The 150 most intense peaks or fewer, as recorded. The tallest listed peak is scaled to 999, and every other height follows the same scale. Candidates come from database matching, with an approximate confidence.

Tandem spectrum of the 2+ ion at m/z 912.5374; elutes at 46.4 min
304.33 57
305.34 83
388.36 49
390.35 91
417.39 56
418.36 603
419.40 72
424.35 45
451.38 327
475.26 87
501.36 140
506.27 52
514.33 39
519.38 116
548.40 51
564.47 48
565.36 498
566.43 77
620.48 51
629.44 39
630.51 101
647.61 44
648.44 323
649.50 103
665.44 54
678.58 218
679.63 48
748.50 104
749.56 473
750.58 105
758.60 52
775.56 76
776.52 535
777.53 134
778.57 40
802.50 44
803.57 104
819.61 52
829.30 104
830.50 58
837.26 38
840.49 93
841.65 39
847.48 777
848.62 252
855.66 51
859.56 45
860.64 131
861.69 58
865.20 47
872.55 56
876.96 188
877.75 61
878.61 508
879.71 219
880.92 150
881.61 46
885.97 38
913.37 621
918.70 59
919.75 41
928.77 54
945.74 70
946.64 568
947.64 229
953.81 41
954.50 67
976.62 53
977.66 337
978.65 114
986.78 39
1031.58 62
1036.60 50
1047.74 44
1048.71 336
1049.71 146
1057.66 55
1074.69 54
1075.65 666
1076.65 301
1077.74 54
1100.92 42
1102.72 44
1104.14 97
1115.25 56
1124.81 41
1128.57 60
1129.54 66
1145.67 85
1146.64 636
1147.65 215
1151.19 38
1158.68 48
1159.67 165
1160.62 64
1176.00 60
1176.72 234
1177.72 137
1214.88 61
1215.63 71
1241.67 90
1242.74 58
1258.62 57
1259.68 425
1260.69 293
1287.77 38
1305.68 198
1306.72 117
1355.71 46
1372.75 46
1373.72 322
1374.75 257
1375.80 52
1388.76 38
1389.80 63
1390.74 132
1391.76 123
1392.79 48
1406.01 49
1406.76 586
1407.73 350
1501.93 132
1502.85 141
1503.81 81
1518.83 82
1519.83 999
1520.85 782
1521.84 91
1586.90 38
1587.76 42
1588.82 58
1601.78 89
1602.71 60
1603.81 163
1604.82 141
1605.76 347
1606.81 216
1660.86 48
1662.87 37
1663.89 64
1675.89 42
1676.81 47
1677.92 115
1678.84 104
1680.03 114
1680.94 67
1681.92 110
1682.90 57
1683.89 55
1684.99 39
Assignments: 390.35 a(1) | 418.36 b(1) | 419.40 b(1) 13C | 451.38 y(1) | 501.36 b(2)-H2O | 519.38 b(2) | 548.40 y(2)-NH3 | 565.36 y(2) | 566.43 y(2) 13C | 620.48 a(3) | 630.51 b(3)-H2O | 648.44 b(3) | 649.50 b(3) 13C | 678.58 y(3) | 679.63 y(3) 13C | 748.50 a(4) | 749.56 y(4) | 750.58 y(4) 13C | 776.52 b(4) | 777.53 b(4) 13C | 847.48 b(5) | 848.62 b(5) 13C | 860.64 y(5)-H2O | 861.69 y(5)-H2O 13C | 878.61 y(5) | 879.71 y(5) 13C | 946.64 b(6) | 947.64 b(6) 13C | 977.66 y(6) | 978.65 y(6) 13C | 1048.71 y(7) | 1049.71 y(7) 13C | 1057.66 b(7)-H2O | 1075.65 b(7) | 1076.65 b(7) 13C | 1146.64 b(8) | 1147.65 b(8) 13C | 1158.68 y(8)-H2O | 1159.67 y(8)-NH3 | 1160.62 y(8)-NH3 13C | 1176.72 y(8) | 1177.72 y(8) 13C | 1241.67 b(9)-H2O | 1259.68 b(9) | 1260.69 b(9) 13C | 1287.77 y(9)-H2O | 1305.68 y(9) | 1306.72 y(9) 13C | 1355.71 b(10)-H2O | 1373.72 b(10) | 1374.75 b(10) 13C | 1388.76 y(10)-H2O | 1389.80 y(10)-NH3 | 1406.76 y(10) | 1407.73 y(10) 13C
Assignment: (itraq8)-LTEQAVEAINK(itraq8)
Estimated confidence: 99%
Modified residues: an iTRAQ 8-plex tag on the N-terminus and an iTRAQ 8-plex tag on K11 | Bond coverage: 10 of 10 | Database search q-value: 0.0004 | Order not fixed by the main ion series: none

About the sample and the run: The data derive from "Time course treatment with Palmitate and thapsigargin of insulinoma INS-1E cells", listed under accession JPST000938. Origin (species): Rattus rattus. Proteins were subjected to digestion with trypsin. Fragmentation was carried out by CID, with LTQ Orbitrap Velos as the instrument. Fragment masses are of low resolution, good to about 0.5 m/z.